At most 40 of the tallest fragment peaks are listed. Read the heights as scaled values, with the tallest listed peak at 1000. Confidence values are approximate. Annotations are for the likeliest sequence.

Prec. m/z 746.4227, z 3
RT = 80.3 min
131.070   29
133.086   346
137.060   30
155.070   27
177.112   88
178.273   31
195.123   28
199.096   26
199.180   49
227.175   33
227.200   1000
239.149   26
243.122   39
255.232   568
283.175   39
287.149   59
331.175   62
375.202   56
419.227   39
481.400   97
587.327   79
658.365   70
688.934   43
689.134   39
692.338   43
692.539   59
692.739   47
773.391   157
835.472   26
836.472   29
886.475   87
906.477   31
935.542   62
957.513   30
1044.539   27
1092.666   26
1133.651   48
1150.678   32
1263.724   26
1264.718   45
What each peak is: y(5) 587.33, y(6) 658.37, y(7) 773.39, y(8) 886.48, y(9) 957.51, y(10) 1044.54, b(10) 1092.67, b(12)-NH3 1263.72
Peptide call: KPLLLILDDATSALDAGNQLR (very likely, 90%)
PTMs: none
Chemical formula: C98H169N27O32
Calculated monoisotopic mass: 2236.2427 Da
Mass error: +1.6 ppm
Matched intensity: 14%
Cleavages seen: 7 of 20
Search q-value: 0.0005
Taxon: Mus musculus
Neutral mass: 2236.246 Da

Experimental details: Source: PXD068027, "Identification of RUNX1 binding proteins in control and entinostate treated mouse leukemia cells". The material is from Mus musculus. Peptides were generated by digestion with trypsin. Fragmentation was carried out by HCD, with Orbitrap Fusion Lumos as the instrument.